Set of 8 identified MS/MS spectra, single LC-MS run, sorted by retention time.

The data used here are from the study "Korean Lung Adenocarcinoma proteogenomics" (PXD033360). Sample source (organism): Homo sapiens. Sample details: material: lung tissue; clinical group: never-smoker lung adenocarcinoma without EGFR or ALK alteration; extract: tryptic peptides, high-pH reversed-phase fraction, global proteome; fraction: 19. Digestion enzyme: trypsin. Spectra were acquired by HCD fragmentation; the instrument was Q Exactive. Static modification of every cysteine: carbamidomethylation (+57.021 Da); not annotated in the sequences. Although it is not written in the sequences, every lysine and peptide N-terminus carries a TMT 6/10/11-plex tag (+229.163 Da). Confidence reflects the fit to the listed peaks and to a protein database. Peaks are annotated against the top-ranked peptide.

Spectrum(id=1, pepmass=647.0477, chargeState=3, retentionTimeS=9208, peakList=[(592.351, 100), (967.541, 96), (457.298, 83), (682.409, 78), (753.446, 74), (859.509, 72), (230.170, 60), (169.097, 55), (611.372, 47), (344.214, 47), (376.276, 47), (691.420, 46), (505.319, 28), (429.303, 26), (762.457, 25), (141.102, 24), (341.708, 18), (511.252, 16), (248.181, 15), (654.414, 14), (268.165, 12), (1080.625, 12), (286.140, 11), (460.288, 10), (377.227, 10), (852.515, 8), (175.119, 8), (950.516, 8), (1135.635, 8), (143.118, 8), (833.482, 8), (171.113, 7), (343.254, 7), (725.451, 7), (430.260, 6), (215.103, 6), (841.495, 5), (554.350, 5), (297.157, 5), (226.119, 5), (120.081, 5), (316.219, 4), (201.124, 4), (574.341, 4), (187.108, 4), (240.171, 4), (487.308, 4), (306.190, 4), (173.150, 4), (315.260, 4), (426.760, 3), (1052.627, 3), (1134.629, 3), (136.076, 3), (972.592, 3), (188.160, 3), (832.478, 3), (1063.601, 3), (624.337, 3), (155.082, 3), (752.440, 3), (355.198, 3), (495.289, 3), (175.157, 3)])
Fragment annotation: 141.102 -> int. PA-CO, 143.118 -> int. AV-CO, 155.082 -> int. PG, 169.097 -> int. PA, 171.113 -> int. AV, 187.108 -> int. VS, 215.103 -> int. VD, 226.119 -> int. PGA, 230.170 -> tag ion, 268.165 -> int. LPG, 286.140 -> int. AVD, 297.157 -> int. PGAA, 316.219 -> a1, 344.214 -> b1, 355.198 -> int. PAVS, 376.276 -> y1, 429.303 -> a2, 430.260 -> y6 2+, 457.298 -> b2, 487.308 -> y2-H2O, 505.319 -> y2, 511.252 -> int. PGAAVD, 554.350 -> b3, 574.341 -> y3-H2O, 592.351 -> y3, 611.372 -> b4, 654.414 -> a5, 682.409 -> b5, 691.420 -> y4, 725.451 -> a6, 753.446 -> b6, 762.457 -> y5, 841.495 -> y6-H2O, 852.515 -> b7, 859.509 -> y6, 950.516 -> b8-NH3, 967.541 -> b8, 972.592 -> y7, 1052.627 -> a9, 1063.601 -> b9-NH3, 1080.625 -> b9
What it could be:
- NLPGAAVDLPAVSEK [99%]
Elemental formula: C81[13C]8H149N19[15N]2O26 | Error: +1.1 ppm | From protein: Pyruvate kinase PKM (PKM, P14618) | Residues: 210-224 | Order not fixed by the main ion series: none

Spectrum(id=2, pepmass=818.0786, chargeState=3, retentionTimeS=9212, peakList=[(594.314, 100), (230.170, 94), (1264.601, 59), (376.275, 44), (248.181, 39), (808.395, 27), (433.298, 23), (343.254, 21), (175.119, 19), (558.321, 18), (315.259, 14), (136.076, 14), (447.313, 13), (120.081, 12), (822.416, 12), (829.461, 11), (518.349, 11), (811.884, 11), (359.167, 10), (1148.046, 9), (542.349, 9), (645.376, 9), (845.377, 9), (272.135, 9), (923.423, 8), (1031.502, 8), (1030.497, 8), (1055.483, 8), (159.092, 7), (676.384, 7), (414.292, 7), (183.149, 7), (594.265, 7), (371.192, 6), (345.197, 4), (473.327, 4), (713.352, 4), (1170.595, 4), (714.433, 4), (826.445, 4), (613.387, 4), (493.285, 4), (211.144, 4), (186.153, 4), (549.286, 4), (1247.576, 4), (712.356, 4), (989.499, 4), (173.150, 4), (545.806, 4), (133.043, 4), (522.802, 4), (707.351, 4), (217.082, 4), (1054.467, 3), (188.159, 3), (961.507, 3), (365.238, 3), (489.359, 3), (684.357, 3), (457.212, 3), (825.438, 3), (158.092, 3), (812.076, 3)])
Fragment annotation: 158.092 -> y1-NH3, 175.119 -> y1, 183.149 -> int. PL-CO, 211.144 -> int. PL, 217.082 -> int. TD, 230.170 -> tag ion, 272.135 -> y2-NH3, 315.259 -> a1, 343.254 -> b1, 359.167 -> int. DRS, 414.292 -> b2, 457.212 -> int. DPLM, 493.285 -> b7 2+, 542.349 -> b3, 594.265 -> y5, 594.314 -> b9 2+, 613.387 -> b4, 707.351 -> y6, 714.433 -> b5, 808.395 -> y7, 811.884 -> y14 2+, 822.416 -> b13 2+, 829.461 -> b6, 923.423 -> y8, 1054.467 -> y9, 1170.595 -> b9-NH3, 1247.576 -> y11-NH3, 1264.601 -> y11
What it could be:
- IAQATDRSDPLMDTLSSMNR at M+1 [99%]
Elemental formula: C97[13C]4H172N29[15N]O36S2 | From protein: Putative E3 ubiquitin-protein ligase UBR7 (UBR7, Q8N806) | Residues: 347-366 | Order not fixed by the main ion series: S8-D9, P10-L11, S16-N19

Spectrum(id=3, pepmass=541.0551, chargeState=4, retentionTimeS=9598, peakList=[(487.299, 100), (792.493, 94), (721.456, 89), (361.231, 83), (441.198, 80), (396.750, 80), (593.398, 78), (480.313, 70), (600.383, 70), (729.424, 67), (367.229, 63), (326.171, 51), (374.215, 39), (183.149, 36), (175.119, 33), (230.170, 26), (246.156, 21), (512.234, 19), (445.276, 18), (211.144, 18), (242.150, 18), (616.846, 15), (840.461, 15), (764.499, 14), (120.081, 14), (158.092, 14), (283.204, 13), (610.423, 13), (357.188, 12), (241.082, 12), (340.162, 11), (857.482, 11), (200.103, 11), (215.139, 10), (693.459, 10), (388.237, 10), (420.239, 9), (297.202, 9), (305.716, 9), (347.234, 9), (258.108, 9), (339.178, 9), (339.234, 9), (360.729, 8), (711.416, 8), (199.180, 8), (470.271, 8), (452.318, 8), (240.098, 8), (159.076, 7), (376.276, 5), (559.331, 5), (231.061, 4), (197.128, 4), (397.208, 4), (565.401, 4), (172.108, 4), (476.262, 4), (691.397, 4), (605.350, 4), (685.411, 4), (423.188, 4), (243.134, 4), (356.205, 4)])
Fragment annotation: 158.092 -> y1-NH3, 172.108 -> int. QA-CO, 175.119 -> y1, 183.149 -> int. PL-CO, 200.103 -> int. QA, 211.144 -> int. PL, 215.139 -> int. EI-CO, 230.170 -> tag ion, 231.061 -> int. DD, 240.098 -> int. QE-H2O, 242.150 -> int. LQ, 243.134 -> int. EI, 246.156 -> y2, 258.108 -> int. QE, 297.202 -> b3 2+, 326.171 -> int. PLD, 339.234 -> a1, 356.205 -> y3-H2O, 357.188 -> y3-NH3, 361.231 -> b4 2+, 367.229 -> b1, 374.215 -> y3, 388.237 -> b5-NH3 2+, 396.750 -> b5 2+, 397.208 -> int. APLD, 420.239 -> y7-H2O 2+, 441.198 -> int. PLDD, 445.276 -> b6 2+, 452.318 -> a2, 470.271 -> y4-NH3, 480.313 -> b2, 487.299 -> y4, 512.234 -> int. PLDDA, 559.331 -> b8 2+, 565.401 -> a3, 593.398 -> b3, 600.383 -> y5, 616.846 -> b9 2+, 693.459 -> a4, 711.416 -> y6-H2O, 721.456 -> b4, 729.424 -> y6, 764.499 -> a5, 792.493 -> b5, 840.461 -> y7-NH3, 857.482 -> y7
What it could be:
- HLLQAPLDDAQEILQAR at M+1 [99%]
Elemental formula: C92[13C]4H159N26[15N]O29 | From protein: Protein transport protein Sec23B (SEC23B, Q15437) | Residues: 685-701 | Order not fixed by the main ion series: L7-D8

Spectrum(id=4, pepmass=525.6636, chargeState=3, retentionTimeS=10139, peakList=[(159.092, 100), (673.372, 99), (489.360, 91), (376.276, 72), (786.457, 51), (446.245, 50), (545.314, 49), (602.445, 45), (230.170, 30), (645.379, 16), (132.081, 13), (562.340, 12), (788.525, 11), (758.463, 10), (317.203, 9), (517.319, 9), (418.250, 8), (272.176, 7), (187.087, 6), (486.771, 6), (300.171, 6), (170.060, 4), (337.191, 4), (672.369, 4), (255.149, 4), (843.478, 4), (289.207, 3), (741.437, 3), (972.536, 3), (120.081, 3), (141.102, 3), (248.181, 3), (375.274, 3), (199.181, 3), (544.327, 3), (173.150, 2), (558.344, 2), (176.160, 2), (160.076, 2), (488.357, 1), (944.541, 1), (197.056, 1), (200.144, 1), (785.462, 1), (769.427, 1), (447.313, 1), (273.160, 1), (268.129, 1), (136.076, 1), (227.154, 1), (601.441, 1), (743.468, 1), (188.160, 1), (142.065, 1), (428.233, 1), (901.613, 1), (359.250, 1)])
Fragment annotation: 159.092 -> immonium W, 230.170 -> tag ion, 272.176 -> int. LW-CO, 289.207 -> a1, 300.171 -> int. LW, 317.203 -> b1, 359.250 -> y1-NH3, 376.276 -> y1, 418.250 -> a2, 428.233 -> b2-H2O, 446.245 -> b2, 489.360 -> y2, 517.319 -> a3, 545.314 -> b3, 602.445 -> y3, 645.379 -> a4, 673.372 -> b4, 758.463 -> a5, 769.427 -> b5-NH3, 786.457 -> b5, 788.525 -> y4, 901.613 -> y5, 944.541 -> a6, 972.536 -> b6
What it could be:
- SEVQLWLLK at M+1 [99%]
Elemental formula: C69[13C]8H126N14[15N]2O18 | From protein: Nuclear receptor coactivator 7 (NCOA7, Q8NI08) | Residues: 627-635 | Order not fixed by the main ion series: none

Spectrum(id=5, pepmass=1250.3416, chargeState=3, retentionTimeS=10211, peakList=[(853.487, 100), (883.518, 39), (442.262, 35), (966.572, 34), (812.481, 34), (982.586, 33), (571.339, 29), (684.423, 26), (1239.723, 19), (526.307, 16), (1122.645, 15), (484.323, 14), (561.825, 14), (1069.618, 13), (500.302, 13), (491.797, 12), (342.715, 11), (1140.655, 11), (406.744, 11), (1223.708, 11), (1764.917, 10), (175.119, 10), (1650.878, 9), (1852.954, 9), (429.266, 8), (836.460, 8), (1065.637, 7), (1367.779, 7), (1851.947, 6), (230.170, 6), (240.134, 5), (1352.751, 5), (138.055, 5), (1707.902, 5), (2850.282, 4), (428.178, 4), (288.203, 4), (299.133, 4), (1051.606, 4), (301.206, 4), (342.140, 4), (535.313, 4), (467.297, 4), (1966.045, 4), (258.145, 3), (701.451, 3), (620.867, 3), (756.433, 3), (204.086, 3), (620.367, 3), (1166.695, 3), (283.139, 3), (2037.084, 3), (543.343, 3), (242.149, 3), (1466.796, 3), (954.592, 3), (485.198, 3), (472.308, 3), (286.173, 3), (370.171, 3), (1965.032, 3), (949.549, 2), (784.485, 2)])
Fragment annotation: 175.119 -> y1, 230.170 -> tag ion, 240.134 -> int. AVS-H2O, 242.149 -> int. LQ, 258.145 -> int. AVS, 283.139 -> int. PGQ, 288.203 -> y2, 299.133 -> int. PSN, 301.206 -> b1, 370.171 -> int. PGQS, 428.178 -> int. PSNE, 429.266 -> b2, 467.297 -> y4-NH3, 472.308 -> a3, 484.323 -> y4, 485.198 -> int. PSNEG, 500.302 -> b3, 543.343 -> a4, 571.339 -> b4, 684.423 -> b5, 756.433 -> y7, 784.485 -> a6, 812.481 -> b6, 836.460 -> y8-NH3, 853.487 -> y8, 883.518 -> b7, 949.549 -> y9-NH3, 954.592 -> a8, 966.572 -> y9, 982.586 -> b8, 1051.606 -> b9-H2O, 1065.637 -> y10, 1069.618 -> b9, 1122.645 -> b10-H2O, 1140.655 -> b10, 1166.695 -> y11, 1223.708 -> y12, 1239.723 -> b11, 1352.751 -> y13, 1367.779 -> b12, 1466.796 -> y14, 1650.878 -> y16, 1707.902 -> y17, 1764.917 -> y18, 1851.947 -> y19, 1852.954 -> y19 isotope, 1965.032 -> y20, 1966.045 -> y20 isotope
What it could be:
- AQAALQAVSAVQSGSLALSGGPSNEGTVLPGQSPVLR at M+2 [95%]
Elemental formula: C158[13C]4H273N46[15N]O54 | From protein: Polypyrimidine tract-binding protein 3 (PTBP3, O95758) | Residues: 147-183 | Order not fixed by the main ion series: S13-A17, P22-S23, G31-S33, P34-V35

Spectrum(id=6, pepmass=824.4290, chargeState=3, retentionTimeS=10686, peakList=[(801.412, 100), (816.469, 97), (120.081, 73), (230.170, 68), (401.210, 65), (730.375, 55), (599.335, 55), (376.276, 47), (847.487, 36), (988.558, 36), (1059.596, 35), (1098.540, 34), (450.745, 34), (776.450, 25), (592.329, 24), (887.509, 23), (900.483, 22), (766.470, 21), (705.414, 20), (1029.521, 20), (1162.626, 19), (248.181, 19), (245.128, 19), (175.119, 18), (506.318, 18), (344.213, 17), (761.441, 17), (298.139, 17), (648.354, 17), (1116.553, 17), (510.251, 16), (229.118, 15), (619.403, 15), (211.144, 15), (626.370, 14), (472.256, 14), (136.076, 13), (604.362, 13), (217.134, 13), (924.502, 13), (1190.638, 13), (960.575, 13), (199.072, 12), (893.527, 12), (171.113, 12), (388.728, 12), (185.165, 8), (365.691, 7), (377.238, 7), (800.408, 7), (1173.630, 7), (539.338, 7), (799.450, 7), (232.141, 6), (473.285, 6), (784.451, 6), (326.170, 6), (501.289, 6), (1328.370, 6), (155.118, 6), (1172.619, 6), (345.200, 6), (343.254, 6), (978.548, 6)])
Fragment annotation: 120.081 -> immonium F, 171.113 -> int. AV, 175.119 -> y1, 217.134 -> int. PF-CO, 229.118 -> int. VE, 230.170 -> tag ion, 232.141 -> y2, 245.128 -> int. PF, 344.213 -> b1, 472.256 -> int. PFVQ, 473.285 -> y4, 599.335 -> b4, 730.375 -> b5, 799.450 -> y7-NH3, 801.412 -> b6, 816.469 -> y7, 887.509 -> y8, 900.483 -> b7, 988.558 -> y9, 1029.521 -> b8, 1059.596 -> y10, 1098.540 -> b9-H2O, 1116.553 -> b9
What it could be:
- NPSAMAVESFM[+15.9949]ATAPFVQIGR at M+2 [90%]
Elemental formula: C106[13C]4H174N27[15N]O32S2 | From protein: Transmembrane protein 43 (TMEM43, Q9BTV4) | Residues: 169-189 | Order not fixed by the main ion series: P2-A4, F10-M11, P15-V17, Q18-I19

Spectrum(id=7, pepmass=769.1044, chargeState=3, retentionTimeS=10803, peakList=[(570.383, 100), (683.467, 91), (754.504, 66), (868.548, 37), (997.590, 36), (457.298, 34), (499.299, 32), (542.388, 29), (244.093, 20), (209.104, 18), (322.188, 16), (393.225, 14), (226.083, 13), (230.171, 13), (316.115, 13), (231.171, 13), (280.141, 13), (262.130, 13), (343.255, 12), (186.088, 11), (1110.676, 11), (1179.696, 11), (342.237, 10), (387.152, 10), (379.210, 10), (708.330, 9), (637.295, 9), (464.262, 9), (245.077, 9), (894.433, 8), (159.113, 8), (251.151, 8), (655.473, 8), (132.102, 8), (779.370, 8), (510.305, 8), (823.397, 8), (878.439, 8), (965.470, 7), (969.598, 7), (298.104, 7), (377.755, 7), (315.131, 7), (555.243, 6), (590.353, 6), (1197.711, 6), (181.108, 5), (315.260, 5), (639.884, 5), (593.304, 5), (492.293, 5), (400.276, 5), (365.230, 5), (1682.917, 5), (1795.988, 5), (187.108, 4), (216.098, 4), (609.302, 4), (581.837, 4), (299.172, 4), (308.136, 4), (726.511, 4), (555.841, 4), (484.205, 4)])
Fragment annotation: 132.102 -> y1, 159.113 -> int. SV-CO, 181.108 -> int. HA-CO, 186.088 -> int. AN, 187.108 -> int. SV, 209.104 -> int. HA, 216.098 -> int. NE-CO, 226.083 -> int. NE-H2O, 230.171 -> tag ion, 231.171 -> y2, 244.093 -> int. NE, 245.077 -> int. DE, 251.151 -> int. LH, 280.141 -> int. HAA, 298.104 -> int. DEA-H2O, 299.172 -> int. LAN, 315.131 -> int. ANE, 315.260 -> a1, 316.115 -> int. DEA, 322.188 -> int. ALH, 343.255 -> b1, 379.210 -> int. HAAV, 387.152 -> int. DEAA, 393.225 -> int. AALH, 400.276 -> b2, 457.298 -> b3, 510.305 -> y5, 542.388 -> a4, 570.383 -> b4, 655.473 -> a5, 683.467 -> b5, 726.511 -> a6, 754.504 -> b6, 868.548 -> b7, 969.598 -> a8, 997.590 -> b8, 1110.676 -> b9, 1179.696 -> b10-H2O, 1197.711 -> b10, 1682.917 -> b15
What it could be:
- IGGILANELSVDEAALHAAVI [99%]
Elemental formula: C100[13C]4H174N25[15N]O32 | Error: +0.9 ppm | Order not fixed by the main ion series: V11-A15, H17-A19

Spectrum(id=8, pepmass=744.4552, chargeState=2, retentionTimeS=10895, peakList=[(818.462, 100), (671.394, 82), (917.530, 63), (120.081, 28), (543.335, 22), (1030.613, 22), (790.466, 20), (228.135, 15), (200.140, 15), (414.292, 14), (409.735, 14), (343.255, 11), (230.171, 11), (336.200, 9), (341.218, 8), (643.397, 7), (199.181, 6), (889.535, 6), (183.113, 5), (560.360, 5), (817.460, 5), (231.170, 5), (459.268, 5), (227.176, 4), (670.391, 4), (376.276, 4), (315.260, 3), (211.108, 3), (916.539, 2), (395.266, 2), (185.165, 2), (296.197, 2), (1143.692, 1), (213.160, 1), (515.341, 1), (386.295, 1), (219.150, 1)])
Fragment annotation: 120.081 -> immonium F, 199.181 -> int. LL-CO, 200.140 -> int. LN-CO, 213.160 -> y2-H2O, 227.176 -> int. LL, 228.135 -> int. LN, 230.171 -> tag ion, 231.170 -> y2, 315.260 -> a1, 341.218 -> int. LLN, 343.255 -> b1, 386.295 -> a2, 414.292 -> b2, 515.341 -> a3, 543.335 -> b3, 643.397 -> a4, 671.394 -> b4, 790.466 -> a5, 818.462 -> b5, 889.535 -> a6, 917.530 -> b6, 1030.613 -> b7, 1143.692 -> b8
What it could be:
- LAEQFVLLNLV [99%]
Elemental formula: C68[13C]4H119N14[15N]O18 | Error: -0.2 ppm | From protein: Anterior gradient protein 2 homolog (AGR2, O95994) | Residues: 100-110 | Order not fixed by the main ion series: L10-V11